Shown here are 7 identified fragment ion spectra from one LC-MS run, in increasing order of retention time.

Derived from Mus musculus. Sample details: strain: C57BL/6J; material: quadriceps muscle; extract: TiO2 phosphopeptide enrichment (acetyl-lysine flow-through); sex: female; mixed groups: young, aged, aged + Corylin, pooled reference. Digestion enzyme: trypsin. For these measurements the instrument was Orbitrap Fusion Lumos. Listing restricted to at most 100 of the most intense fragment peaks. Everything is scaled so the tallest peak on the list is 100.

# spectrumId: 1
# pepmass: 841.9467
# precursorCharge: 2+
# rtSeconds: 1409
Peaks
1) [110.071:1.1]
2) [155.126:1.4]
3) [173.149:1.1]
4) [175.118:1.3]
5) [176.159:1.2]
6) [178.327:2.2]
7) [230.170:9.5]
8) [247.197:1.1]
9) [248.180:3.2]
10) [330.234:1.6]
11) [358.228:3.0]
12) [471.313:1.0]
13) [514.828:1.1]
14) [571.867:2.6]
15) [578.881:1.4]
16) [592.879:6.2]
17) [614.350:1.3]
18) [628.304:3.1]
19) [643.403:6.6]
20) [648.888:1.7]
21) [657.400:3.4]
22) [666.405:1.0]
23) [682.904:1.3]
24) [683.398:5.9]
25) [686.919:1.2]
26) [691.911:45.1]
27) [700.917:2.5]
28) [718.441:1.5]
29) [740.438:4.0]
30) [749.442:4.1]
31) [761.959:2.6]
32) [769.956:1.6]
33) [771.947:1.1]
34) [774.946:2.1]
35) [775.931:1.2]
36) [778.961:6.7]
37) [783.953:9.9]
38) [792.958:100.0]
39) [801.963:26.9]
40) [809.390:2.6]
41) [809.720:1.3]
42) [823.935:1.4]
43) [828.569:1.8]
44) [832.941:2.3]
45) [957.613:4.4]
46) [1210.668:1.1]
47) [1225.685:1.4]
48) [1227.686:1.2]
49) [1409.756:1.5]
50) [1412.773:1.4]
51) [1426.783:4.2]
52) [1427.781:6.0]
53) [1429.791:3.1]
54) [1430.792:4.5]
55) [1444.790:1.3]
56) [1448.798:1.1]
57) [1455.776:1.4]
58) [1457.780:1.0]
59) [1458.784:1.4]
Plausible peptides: {"[+229.1629]-QLK[+229.1629]EARES[+79.9663]PS": "very likely", "[+229.1629]-QLK[+229.1629]EARESPS[+79.9663]": "long shot"}
Explained intensity: 60%; Precursor neutral mass: 1681.879 Da
Labelled peaks, taking the likeliest candidate: b1 (358.228), b2 (471.313), b3 (828.569), b4 (957.613), b5²⁺ (514.828), b6²⁺ (592.879), b7²⁺ (657.400), y6-H3PO4 (628.304), y9-H3PO4 (1227.686), y9-H3PO4²⁺ (614.350), b7-NH3²⁺ (648.888), b8-H3PO4²⁺ (691.911), b9-H3PO4²⁺ (740.438), a1 (330.234), parent-H3PO4²⁺ (792.958), parent-H2O²⁺ (832.941), whole tag (230.170)

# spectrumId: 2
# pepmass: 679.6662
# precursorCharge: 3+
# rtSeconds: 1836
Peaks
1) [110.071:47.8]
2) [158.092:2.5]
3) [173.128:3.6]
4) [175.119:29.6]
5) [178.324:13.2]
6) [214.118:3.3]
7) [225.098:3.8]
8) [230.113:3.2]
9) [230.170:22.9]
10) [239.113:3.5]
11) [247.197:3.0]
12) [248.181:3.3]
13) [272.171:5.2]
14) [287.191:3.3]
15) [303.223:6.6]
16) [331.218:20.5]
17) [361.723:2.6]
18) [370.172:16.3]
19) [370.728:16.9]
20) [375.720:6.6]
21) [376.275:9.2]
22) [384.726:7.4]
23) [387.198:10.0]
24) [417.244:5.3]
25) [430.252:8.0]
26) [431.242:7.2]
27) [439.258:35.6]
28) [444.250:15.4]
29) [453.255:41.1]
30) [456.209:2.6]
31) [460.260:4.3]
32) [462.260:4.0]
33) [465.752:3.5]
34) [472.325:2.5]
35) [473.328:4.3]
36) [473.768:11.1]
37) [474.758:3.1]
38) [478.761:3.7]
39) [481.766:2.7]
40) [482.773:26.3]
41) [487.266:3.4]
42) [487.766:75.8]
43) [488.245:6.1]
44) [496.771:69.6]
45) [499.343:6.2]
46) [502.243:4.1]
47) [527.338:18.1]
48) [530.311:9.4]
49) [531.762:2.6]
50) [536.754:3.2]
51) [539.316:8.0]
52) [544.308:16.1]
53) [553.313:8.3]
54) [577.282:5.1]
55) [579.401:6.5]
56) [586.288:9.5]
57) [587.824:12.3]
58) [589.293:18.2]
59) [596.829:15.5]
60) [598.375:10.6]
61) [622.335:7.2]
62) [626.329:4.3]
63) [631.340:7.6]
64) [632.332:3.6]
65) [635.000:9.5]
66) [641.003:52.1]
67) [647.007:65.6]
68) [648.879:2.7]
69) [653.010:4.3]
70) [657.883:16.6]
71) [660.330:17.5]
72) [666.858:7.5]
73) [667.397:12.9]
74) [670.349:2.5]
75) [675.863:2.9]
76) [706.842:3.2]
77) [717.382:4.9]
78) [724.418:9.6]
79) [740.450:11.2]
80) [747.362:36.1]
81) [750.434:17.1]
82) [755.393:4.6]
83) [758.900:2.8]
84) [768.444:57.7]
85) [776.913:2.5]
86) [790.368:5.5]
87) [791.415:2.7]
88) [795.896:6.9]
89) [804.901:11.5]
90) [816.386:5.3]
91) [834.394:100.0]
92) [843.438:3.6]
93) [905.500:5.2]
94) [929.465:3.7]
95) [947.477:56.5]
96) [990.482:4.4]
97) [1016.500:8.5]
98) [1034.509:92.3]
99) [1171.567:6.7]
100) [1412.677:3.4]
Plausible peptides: {"[+229.1629]-TPVAS[+79.9663]THSISSATTPDR": "very likely"}
Explained intensity: 61%; Precursor neutral mass: 2035.977 Da
Labelled peaks: y1 (175.119), y3 (387.198), y4 (488.245), y5 (589.293), y6 (660.330), y7 (747.362), y8 (834.394), y9 (947.477), y10 (1034.509), y11 (1171.567), y11²⁺ (586.288), b1 (331.218), b3 (527.338), b4 (598.375), b7²⁺ (502.243), y1-NH3 (158.092), y3-NH3 (370.172), y8-H2O (816.386), y9-H2O (929.465), y10-H2O (1016.500), y11-H2O²⁺ (577.282), y14-H3PO4 (1412.677), y14-H3PO4²⁺ (706.842), y16-H3PO4²⁺ (804.901), b5-H3PO4 (667.397), b6-H3PO4 (768.444), b7-H3PO4 (905.500), b7-H3PO4²⁺ (453.255), b8-H3PO4²⁺ (496.771), b8-H2O²⁺ (536.754), b9-H3PO4²⁺ (553.313), b10-H3PO4²⁺ (596.829), b12-H3PO4²⁺ (675.863), b14-H3PO4²⁺ (776.913), a1 (303.223), a3 (499.343), parent-H3PO4³⁺ (647.007), internal HS (225.098), internal TH (239.113), immonium H (110.071), whole tag (230.170)

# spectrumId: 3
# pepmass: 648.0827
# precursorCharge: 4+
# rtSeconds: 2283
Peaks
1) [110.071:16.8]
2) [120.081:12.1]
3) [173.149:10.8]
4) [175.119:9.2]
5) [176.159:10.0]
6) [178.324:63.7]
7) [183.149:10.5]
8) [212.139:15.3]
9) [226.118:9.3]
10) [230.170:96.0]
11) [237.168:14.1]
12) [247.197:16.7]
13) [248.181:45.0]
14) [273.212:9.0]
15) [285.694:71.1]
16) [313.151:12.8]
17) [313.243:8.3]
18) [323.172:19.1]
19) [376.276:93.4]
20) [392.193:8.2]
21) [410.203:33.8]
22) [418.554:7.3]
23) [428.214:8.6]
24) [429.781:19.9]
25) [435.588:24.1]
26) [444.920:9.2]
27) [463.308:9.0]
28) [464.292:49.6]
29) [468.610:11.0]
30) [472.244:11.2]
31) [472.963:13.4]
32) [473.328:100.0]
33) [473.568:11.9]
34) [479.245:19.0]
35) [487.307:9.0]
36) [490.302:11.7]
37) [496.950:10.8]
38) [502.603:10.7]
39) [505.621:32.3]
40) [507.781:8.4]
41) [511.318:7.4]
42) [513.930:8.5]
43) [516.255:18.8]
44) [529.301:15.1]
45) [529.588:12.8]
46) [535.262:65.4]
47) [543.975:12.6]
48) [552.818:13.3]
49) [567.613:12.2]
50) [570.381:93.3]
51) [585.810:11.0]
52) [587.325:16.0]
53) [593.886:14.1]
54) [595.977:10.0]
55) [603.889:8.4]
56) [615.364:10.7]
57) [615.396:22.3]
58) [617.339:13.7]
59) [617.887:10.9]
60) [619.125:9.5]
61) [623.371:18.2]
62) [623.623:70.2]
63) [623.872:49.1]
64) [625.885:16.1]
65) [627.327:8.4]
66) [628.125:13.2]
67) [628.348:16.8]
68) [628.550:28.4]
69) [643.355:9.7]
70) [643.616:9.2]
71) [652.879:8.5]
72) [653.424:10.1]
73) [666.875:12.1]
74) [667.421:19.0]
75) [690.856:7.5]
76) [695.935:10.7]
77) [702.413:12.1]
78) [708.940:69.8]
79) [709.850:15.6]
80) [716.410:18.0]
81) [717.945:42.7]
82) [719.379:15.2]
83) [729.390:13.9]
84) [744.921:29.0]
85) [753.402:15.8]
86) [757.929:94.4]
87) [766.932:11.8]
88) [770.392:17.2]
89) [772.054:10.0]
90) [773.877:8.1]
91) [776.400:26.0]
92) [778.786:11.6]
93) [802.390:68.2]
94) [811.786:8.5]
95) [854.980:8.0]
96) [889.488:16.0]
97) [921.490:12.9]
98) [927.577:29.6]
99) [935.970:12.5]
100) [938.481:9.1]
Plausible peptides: {"[+229.1629]-RRS[+79.9663]PHVQTM[+15.9949]QGPLGC[+45.9877]PPK[+229.1629]": "near certain"}
Explained intensity: 36%; Precursor neutral mass: 2588.302 Da
Labelled peaks: y1 (376.276), y2 (473.328), y2²⁺ (237.168), y3 (570.381), y3²⁺ (285.694), y4 (719.379), y5 (776.400), y6 (889.488), b5²⁺ (472.244), b7²⁺ (585.810), b9²⁺ (709.850), b9³⁺ (473.568), b10²⁺ (773.877), b10³⁺ (516.255), b11²⁺ (802.390), b11³⁺ (535.262), b12³⁺ (567.613), b14²⁺ (935.970), b8-H2O²⁺ (627.327), b11-H3PO4²⁺ (753.402), immonium H (110.071), whole tag (230.170)

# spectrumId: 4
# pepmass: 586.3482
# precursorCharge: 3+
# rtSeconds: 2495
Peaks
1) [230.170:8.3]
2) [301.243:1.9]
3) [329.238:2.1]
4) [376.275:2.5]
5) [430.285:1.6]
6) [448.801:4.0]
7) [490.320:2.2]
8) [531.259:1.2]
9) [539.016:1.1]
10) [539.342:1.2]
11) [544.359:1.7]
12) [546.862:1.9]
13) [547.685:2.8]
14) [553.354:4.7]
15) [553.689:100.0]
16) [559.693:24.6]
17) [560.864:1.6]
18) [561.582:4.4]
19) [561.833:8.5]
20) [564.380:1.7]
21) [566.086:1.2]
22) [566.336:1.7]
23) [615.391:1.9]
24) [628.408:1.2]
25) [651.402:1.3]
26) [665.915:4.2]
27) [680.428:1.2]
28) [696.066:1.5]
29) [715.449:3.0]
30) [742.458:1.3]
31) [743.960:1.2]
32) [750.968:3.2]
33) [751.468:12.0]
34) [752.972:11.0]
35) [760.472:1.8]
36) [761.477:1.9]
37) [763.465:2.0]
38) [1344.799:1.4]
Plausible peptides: {"[+229.1629]-VTHLT[+79.9663]K[+229.1629]YK[+229.1629]": "very likely"}
Explained intensity: 59%; Precursor neutral mass: 1756.023 Da
Labelled peaks: y1 (376.275), y2 (539.342), y3²⁺ (448.801), b1 (329.238), b2 (430.285), b4 (680.428), y4-H3PO4²⁺ (490.320), y5-H3PO4²⁺ (546.862), y6-H3PO4²⁺ (615.391), y7-H3PO4²⁺ (665.915), b5-H3PO4 (763.465), b6-H3PO4²⁺ (560.864), a1 (301.243), parent-H3PO4³⁺ (553.689), whole tag (230.170)

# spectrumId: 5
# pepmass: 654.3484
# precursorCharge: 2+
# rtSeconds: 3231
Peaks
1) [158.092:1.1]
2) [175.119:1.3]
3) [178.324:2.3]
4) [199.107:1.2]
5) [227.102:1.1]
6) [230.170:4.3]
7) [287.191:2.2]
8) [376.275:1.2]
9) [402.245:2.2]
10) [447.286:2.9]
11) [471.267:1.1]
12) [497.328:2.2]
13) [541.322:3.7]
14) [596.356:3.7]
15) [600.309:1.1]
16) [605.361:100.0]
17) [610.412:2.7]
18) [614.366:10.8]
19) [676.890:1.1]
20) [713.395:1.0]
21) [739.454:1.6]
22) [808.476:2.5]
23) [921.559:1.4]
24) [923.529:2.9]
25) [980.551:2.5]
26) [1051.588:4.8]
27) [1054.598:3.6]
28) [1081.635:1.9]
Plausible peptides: {"[+229.1629]-GPLLES[+79.9663]LGGR": "near certain"}
Explained intensity: 76%; Precursor neutral mass: 1306.682 Da
Labelled peaks: y1 (175.119), y4 (402.245), b1 (287.191), b3 (497.328), b4 (610.412), b5 (739.454), y1-NH3 (158.092), y5-H3PO4 (471.267), y6-H3PO4 (600.309), y7-H3PO4 (713.395), y9-H3PO4 (923.529), b6-H3PO4 (808.476), b7-H3PO4 (921.559), parent-H3PO4²⁺ (605.361), whole tag (230.170)

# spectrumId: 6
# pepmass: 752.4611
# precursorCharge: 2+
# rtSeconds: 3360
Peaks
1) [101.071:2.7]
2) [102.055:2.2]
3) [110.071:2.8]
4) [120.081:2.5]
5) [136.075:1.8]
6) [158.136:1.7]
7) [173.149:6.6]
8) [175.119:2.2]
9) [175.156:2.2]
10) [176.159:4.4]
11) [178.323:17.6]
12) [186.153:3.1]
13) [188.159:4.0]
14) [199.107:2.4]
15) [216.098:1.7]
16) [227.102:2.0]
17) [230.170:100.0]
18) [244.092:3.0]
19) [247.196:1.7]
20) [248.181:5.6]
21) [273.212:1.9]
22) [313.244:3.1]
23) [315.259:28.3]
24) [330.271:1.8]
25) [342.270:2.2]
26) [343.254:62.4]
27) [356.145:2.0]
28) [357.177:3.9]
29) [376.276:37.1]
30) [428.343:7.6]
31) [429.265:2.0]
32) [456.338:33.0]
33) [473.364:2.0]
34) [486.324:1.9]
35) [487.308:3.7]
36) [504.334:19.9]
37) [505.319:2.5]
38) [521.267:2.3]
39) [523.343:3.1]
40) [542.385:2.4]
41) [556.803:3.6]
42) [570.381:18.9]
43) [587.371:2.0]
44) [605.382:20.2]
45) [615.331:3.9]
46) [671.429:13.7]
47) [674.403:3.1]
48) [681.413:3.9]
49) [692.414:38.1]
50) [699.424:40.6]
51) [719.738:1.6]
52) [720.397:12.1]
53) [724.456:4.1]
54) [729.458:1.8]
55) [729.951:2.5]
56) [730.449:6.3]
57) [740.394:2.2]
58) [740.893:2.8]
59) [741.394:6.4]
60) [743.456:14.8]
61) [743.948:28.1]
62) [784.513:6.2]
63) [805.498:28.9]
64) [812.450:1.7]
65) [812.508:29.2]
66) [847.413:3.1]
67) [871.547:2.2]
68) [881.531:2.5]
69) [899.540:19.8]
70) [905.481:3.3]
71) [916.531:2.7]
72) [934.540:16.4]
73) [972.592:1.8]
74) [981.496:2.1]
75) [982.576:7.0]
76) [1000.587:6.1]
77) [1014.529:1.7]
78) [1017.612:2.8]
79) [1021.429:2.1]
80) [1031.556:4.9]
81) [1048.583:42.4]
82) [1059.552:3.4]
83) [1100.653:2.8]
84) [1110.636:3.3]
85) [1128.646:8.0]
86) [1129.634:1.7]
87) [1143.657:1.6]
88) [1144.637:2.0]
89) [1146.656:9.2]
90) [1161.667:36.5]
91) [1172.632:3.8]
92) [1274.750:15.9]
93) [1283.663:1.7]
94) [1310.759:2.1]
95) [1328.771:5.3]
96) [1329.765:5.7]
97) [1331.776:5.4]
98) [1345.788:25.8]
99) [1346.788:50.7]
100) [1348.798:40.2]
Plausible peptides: {"[+229.1629]-LINELSTQK[+229.1629]": "near certain"}
Explained intensity: 69%; Precursor neutral mass: 1502.908 Da
Labelled peaks: y1 (376.276), y2 (504.334), y3 (605.382), y4 (692.414), y5 (805.498), y6 (934.540), y7 (1048.583), y8 (1161.667), b1 (343.254), b2 (456.338), b3 (570.381), b4 (699.424), b5 (812.508), b6 (899.540), b7 (1000.587), b8 (1128.646), y2-H2O (486.324), y2-NH3 (487.308), y3-H2O (587.371), y4-H2O (674.403), y6-H2O (916.531), y7-NH3 (1031.556), y8-H2O (1143.657), y8-NH3 (1144.637), b4-H2O (681.413), b6-H2O (881.531), b7-H2O (982.576), b8-H2O (1110.636), a1 (315.259), a2 (428.343), a3 (542.385), a4 (671.429), a5 (784.513), a6 (871.547), a7 (972.592), a8 (1100.653), parent-H2O²⁺ (743.456), parent-NH3²⁺ (743.948), internal NE-CO (216.098), internal NE (244.092), internal INE (357.177), immonium Q (101.071), immonium E (102.055), whole tag (230.170)

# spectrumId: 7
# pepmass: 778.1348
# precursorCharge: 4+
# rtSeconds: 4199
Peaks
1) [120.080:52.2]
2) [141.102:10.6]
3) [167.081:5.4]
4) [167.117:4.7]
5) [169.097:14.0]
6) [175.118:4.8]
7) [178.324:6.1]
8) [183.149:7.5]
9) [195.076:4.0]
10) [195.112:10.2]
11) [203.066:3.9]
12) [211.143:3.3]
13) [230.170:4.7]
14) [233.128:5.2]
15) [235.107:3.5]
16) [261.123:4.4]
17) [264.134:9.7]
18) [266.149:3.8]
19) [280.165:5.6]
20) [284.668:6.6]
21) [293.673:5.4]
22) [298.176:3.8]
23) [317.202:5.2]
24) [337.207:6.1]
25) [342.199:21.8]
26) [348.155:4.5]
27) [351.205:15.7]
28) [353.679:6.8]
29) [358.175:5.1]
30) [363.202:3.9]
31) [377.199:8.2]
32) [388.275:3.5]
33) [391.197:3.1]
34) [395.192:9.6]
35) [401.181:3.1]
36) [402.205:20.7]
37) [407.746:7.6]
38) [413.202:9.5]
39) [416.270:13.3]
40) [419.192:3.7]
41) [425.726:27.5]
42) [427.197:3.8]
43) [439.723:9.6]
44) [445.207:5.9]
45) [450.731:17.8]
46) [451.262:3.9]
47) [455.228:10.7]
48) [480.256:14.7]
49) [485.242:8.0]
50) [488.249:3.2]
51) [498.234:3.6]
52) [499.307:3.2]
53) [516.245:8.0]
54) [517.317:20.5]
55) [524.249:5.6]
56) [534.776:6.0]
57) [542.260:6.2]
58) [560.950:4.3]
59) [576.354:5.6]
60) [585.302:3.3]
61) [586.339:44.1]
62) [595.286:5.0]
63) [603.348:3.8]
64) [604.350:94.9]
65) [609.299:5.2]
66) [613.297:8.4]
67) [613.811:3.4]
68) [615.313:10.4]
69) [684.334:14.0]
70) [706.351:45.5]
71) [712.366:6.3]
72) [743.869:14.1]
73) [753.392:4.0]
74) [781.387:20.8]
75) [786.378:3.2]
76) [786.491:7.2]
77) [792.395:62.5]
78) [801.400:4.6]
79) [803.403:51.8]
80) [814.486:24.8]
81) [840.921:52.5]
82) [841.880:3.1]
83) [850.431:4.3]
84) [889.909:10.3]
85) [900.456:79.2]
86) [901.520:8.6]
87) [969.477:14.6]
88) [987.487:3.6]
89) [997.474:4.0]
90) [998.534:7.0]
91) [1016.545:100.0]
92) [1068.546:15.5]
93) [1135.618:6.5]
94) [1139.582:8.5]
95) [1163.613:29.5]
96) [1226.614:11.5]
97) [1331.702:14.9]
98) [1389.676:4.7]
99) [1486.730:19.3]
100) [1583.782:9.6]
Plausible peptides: {"[+229.1629]-SVTSPISDFPAPPPYSAVS[+79.9663]PPPEAFSR": "near certain"}
Explained intensity: 82%; Precursor neutral mass: 3108.510 Da
Labelled peaks: y1 (175.118), y4 (480.256), y5 (609.299), y6 (706.351), y6²⁺ (353.679), y7 (803.403), y7²⁺ (402.205), y8 (900.456), y8²⁺ (450.731), y16²⁺ (889.909), b1 (317.202), b2 (416.270), b3 (517.317), b4 (604.350), b6 (814.486), b7 (901.520), b8 (1016.545), b9 (1163.613), b11 (1331.702), y7-NH3 (786.378), y9-H3PO4 (969.477), y9-H3PO4²⁺ (485.242), y10-H3PO4 (1068.546), y10-H3PO4²⁺ (534.776), y11-H3PO4 (1139.582), y12-H3PO4 (1226.614), y12-H3PO4²⁺ (613.811), y13-H3PO4 (1389.676), y14-H3PO4 (1486.730), y14-H3PO4²⁺ (743.869), y15-H3PO4 (1583.782), y15-H3PO4²⁺ (792.395), y16-H3PO4²⁺ (840.921), b3-H2O (499.307), b4-H2O (586.339), b8-H2O (998.534), a2 (388.275), a4 (576.354), a6 (786.491), a9 (1135.618), internal PA-CO (141.102), internal PP-CO (167.117), internal PA (169.097), internal PI-CO (183.149), internal PP (195.112), internal SD (203.066), internal PI (211.143), internal PY-CO (233.128), internal FS (235.107), internal PY (261.123), internal PAP (266.149), internal SPI-H2O (280.165), internal SPI (298.176), internal PYS (348.155), internal PPY (358.175), internal PAPP (363.202), internal PPEA (395.192), internal PISD (413.202), internal PYSA (419.192), internal PPYS (445.207), internal PPPY (455.228), internal PPYSA (516.245), internal PPPYS (542.260), internal PPPYSA (613.297), internal PPYSAV (615.313), immonium F (120.080), whole tag (230.170)